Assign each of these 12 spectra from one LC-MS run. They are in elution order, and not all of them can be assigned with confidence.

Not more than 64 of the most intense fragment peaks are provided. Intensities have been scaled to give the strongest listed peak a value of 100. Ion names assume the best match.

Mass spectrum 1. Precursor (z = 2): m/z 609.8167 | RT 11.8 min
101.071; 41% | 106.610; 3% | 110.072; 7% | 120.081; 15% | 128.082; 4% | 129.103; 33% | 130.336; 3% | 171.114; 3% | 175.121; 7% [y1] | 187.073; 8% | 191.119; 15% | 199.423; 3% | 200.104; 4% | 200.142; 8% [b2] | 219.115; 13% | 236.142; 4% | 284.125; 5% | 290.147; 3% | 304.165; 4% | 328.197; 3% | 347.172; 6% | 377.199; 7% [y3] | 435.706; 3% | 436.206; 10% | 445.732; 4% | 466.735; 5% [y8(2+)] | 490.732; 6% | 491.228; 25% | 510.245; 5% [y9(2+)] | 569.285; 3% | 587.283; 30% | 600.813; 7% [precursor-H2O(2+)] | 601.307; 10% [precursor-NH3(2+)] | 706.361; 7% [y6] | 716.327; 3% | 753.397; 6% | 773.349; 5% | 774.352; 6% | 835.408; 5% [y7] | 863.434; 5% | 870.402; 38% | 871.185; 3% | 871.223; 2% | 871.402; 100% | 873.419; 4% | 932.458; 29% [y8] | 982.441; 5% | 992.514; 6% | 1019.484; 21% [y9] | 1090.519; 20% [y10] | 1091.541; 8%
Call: KASPETLDMAR - very strong
Chemical formula: C50H87N15O18S | Theoretical neutral mass: 1217.6074 Da | Cleavages seen: 7 of 10 | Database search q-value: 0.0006 | Protein: Ubiquinol oxidase polypeptide II (cyoA, A0A4P6HNU3) | Measured neutral mass: 1217.619 Da

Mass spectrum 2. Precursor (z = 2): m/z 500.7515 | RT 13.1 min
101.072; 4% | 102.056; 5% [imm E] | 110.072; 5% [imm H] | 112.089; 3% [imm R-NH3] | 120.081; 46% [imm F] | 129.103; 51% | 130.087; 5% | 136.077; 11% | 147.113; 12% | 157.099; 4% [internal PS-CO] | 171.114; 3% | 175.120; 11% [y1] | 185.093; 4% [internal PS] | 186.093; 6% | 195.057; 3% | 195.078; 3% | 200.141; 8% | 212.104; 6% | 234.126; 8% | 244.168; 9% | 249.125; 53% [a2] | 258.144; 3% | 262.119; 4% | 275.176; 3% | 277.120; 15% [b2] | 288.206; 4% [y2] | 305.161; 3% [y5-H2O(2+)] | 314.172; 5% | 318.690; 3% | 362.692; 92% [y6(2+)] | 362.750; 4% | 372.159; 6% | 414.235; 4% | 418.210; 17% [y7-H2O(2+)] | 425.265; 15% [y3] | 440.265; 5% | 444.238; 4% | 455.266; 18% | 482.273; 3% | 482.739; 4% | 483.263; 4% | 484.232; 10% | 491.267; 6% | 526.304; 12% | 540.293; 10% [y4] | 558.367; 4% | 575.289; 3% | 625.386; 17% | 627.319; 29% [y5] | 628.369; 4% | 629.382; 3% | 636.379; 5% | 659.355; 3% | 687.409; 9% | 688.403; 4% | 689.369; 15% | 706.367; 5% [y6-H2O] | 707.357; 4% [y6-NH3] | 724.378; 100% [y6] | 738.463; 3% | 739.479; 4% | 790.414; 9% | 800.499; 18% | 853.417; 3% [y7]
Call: FEPSDHLR - very strong
Chemical formula: C44H65N13O14 | Theoretical neutral mass: 999.4774 Da | Cleavages seen: 7 of 7 | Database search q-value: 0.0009 | Protein: Ribosome hibernation promoting factor (raiA, A0A4P6HMN9) | Measured neutral mass: 999.488 Da

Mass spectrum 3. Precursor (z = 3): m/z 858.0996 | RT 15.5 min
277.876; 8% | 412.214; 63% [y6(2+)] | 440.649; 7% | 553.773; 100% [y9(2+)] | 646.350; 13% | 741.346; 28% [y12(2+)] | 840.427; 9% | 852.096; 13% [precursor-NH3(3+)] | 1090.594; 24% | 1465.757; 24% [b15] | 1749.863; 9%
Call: VAALARPAAPGDYPDPADHPERER at M+1 - weak
Measured neutral mass: 2571.277 Da (M+1 peak)

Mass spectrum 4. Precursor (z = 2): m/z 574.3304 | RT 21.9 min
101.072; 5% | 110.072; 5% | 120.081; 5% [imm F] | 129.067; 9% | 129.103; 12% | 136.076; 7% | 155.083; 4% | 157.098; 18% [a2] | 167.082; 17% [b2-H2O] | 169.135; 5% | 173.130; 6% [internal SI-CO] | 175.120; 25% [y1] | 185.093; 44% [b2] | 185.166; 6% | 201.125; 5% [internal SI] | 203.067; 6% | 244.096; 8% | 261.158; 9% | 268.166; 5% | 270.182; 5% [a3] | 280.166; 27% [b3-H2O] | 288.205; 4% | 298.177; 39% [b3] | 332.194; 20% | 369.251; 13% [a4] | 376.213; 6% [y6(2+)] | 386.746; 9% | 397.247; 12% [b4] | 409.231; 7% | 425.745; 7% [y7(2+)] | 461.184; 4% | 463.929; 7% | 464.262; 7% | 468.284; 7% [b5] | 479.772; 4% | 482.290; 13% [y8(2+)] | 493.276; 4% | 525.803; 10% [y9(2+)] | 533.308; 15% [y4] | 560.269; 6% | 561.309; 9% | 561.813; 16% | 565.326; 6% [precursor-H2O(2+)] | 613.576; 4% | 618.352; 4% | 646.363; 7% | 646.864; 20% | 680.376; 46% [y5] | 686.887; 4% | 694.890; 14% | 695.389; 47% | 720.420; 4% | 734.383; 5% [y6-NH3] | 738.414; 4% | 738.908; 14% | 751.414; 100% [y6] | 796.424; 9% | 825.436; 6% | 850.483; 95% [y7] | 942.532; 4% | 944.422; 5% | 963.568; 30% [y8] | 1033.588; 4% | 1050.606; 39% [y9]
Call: PSIVAFTKER - very strong
Chemical formula: C52H86N14O15 | Theoretical neutral mass: 1146.6397 Da | Cleavages seen: 7 of 9 | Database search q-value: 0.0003 | Protein: Chaperone protein DnaK (dnaK, A0A4P6HJ80) | Measured neutral mass: 1146.646 Da

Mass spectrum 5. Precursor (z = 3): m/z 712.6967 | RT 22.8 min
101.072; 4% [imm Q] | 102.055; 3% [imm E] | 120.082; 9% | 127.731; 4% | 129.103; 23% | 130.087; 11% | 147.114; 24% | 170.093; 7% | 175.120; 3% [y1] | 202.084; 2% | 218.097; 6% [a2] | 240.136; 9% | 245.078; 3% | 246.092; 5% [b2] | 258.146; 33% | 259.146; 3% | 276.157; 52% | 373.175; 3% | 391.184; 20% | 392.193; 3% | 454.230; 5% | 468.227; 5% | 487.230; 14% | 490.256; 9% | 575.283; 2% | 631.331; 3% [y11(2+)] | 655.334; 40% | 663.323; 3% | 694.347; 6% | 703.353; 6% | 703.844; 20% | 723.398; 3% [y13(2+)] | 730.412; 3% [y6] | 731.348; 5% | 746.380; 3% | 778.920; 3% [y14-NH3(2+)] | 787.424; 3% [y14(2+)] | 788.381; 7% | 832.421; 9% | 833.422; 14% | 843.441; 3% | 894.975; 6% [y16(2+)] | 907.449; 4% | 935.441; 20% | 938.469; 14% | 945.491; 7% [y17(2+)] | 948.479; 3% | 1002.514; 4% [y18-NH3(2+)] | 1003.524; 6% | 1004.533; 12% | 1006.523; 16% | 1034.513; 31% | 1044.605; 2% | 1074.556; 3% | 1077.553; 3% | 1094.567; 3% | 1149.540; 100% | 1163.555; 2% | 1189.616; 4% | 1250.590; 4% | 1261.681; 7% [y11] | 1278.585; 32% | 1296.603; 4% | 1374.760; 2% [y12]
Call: NMTSQQAISMNAKEVEVVR at M+1 - strong
Chemical formula: C87H151N27O31S2 | Theoretical neutral mass: 2134.0511 Da | Cleavages seen: 8 of 18 | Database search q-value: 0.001 | Protein: HlyD family secretion protein (C3Y92_01720, A0A4P6HHR7) | Measured neutral mass: 2135.068 Da (M+1 peak)

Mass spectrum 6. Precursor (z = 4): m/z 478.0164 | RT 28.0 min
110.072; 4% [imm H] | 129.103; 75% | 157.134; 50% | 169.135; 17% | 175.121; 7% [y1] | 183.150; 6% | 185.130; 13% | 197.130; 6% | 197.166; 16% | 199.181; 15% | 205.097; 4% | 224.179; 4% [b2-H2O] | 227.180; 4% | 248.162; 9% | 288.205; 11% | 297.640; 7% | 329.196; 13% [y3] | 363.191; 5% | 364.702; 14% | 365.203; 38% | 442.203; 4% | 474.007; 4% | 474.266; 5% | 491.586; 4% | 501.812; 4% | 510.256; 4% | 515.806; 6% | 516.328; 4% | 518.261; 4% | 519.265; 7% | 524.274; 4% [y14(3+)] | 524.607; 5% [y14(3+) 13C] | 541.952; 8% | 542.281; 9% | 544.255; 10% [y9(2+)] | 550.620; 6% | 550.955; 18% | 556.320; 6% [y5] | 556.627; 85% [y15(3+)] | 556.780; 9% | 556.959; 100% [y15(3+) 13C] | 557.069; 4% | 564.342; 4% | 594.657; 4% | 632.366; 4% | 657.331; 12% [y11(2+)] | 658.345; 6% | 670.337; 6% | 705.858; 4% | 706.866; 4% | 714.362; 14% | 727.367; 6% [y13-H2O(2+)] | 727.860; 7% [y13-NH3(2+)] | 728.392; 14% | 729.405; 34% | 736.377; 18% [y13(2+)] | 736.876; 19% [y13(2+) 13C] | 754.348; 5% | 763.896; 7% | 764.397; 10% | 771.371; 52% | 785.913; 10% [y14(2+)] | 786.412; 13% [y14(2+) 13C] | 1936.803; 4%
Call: KIPVGTLLHNIELNPGR plus a calcium ion in place of two protons (+37.947 Da), site not determined - strong
Protein: Large ribosomal subunit protein uL2 (rplB, A0A4P6HQK7) | Measured neutral mass: 1908.036 Da

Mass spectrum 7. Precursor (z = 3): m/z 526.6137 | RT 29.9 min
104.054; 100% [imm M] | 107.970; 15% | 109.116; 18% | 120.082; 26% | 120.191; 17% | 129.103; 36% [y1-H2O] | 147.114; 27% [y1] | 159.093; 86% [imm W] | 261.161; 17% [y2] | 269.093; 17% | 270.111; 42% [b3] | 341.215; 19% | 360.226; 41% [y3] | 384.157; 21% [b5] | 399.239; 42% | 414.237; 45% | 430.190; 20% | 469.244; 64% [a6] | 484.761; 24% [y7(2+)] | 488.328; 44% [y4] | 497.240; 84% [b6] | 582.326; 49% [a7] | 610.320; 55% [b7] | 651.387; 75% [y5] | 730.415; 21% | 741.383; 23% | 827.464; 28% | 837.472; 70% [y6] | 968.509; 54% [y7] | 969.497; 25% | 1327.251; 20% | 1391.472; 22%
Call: PGDGGLLMWYKVNK - very strong
Chemical formula: C73H112N18O19S | Theoretical neutral mass: 1576.8072 Da | Cleavages seen: 10 of 13 | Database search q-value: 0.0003 | Protein: glutamate synthase (NADPH) (C3Y92_19825, A0A4P6HRP5) | Measured neutral mass: 1576.819 Da

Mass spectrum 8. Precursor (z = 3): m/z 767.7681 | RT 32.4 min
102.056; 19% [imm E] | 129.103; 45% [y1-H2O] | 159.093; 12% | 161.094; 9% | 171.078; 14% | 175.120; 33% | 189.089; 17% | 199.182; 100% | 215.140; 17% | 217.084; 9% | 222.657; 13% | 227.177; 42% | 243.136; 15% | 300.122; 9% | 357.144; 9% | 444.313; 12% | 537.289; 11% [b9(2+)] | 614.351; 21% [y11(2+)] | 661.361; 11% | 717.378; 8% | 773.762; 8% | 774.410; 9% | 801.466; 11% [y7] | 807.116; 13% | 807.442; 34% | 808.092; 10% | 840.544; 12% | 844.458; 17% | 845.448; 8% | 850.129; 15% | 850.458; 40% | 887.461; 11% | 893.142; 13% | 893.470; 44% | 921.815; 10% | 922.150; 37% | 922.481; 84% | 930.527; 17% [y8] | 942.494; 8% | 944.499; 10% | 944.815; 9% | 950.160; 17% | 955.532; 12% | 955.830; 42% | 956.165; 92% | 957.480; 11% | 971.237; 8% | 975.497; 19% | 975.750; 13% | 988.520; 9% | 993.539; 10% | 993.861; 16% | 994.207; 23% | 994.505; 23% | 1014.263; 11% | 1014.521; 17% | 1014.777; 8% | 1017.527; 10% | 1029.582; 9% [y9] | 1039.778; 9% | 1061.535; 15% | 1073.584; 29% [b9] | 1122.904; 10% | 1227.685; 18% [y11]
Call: RFQKIDVGEPTVEEAVEILK at M+1 - weak
Measured neutral mass: 2300.282 Da (M+1 peak)

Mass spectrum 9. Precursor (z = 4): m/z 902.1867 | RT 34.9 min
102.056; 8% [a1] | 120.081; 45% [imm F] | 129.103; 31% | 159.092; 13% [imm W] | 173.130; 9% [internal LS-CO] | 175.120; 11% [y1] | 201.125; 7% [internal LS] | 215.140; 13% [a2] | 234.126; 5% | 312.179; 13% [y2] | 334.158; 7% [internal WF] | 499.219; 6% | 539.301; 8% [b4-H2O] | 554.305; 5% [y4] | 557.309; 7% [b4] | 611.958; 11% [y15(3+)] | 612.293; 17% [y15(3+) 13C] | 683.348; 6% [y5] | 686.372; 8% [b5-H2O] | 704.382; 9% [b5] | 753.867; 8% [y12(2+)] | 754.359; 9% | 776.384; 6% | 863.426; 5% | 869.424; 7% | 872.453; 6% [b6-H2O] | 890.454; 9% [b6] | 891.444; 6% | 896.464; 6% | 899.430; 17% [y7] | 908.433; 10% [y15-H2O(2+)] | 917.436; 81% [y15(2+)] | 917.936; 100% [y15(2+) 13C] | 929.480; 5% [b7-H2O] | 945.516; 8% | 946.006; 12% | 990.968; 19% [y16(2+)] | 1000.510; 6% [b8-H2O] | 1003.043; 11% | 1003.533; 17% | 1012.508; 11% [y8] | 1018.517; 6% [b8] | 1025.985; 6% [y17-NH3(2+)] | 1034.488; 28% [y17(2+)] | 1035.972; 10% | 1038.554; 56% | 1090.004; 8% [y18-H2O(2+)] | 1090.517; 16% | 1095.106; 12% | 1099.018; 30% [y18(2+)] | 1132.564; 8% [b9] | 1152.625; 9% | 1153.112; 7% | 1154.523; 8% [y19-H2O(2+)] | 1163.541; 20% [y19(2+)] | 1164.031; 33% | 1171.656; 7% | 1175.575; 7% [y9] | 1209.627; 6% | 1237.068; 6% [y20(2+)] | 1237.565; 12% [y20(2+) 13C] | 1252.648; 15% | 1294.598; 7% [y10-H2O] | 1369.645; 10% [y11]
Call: EIKWFWGANFEESFPTEHGHYLSEEIEHR at M+1 - strong
Chemical formula: C167H226N42O49 | Theoretical neutral mass: 3603.6484 Da | Cleavages seen: 19 of 28 | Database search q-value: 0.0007 | Protein: 4Fe-4S ferredoxin (C3Y92_18550, A0A4P6HSM4) | Measured neutral mass: 3604.718 Da (M+1 peak)

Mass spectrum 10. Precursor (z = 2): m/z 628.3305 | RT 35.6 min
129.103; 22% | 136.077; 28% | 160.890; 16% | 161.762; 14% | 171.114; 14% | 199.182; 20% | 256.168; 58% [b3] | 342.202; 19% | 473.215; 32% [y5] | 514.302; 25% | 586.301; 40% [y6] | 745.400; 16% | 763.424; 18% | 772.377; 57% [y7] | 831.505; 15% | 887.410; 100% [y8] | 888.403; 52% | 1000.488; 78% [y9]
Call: AAIIDWLD(-18.01)GSGR - very weak; or AAIIDWLDGS(-18.01)GR - very weak
Measured neutral mass: 1254.646 Da

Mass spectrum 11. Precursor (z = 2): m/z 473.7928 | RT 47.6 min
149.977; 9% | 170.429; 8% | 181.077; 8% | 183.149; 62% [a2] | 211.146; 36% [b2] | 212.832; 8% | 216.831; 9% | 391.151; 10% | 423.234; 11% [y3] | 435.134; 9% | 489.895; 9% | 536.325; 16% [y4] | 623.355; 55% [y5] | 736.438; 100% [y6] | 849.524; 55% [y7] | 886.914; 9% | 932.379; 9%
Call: PLLSIFTR - very strong
Chemical formula: C45H75N11O11 | Theoretical neutral mass: 945.5648 Da | Cleavages seen: 5 of 7 | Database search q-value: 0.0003 | Protein: Orotate phosphoribosyltransferase (pyrE, A0A4P6HPZ9) | Measured neutral mass: 945.571 Da

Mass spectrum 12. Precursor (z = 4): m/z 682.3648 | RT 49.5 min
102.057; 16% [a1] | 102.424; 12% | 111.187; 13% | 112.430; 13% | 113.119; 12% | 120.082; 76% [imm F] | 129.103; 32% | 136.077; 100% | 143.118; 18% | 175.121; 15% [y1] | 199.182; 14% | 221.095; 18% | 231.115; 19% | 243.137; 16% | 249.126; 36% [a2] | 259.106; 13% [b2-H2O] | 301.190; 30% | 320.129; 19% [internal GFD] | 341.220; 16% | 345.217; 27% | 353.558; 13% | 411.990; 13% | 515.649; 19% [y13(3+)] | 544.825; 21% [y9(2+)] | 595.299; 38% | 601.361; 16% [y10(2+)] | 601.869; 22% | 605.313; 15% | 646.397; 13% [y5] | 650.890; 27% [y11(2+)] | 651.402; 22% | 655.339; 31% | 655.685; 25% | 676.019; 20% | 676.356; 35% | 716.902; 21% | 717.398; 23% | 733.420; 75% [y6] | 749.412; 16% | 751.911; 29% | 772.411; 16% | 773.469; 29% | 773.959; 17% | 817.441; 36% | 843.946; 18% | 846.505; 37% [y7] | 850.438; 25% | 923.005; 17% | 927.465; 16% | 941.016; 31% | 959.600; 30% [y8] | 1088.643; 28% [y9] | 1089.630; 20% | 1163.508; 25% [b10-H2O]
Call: EFGFDLDKNDPFVLELLSTIKER at M+1 - strong
Chemical formula: C125H193N29O39 | Theoretical neutral mass: 2724.4010 Da | Cleavages seen: 9 of 22 | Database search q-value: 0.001 | Protein: Citramalate synthase (C3Y92_08155, A0A4P6HJ41) | Measured neutral mass: 2725.430 Da (M+1 peak)

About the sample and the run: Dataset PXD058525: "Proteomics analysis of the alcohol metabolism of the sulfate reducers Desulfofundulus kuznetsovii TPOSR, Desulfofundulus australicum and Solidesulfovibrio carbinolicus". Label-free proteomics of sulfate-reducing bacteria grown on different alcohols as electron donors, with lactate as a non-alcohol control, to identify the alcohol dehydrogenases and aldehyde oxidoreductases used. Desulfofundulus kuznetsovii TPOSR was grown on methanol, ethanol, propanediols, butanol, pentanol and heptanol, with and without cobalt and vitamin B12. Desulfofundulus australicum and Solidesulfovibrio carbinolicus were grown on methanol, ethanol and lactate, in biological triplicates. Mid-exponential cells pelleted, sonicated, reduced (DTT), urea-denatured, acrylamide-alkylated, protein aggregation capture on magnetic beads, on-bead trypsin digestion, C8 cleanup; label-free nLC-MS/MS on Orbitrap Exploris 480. Sample details: material: cells; genotype: wild type; treatment: electron donor: ethanol; dose: 20 mM; medium: sulfate basal medium with cobalt and vitamin B12; time: mid-exponential phase. Digestion of the proteins employed trypsin. Instrument: Orbitrap Exploris 480; fragmentation: HCD.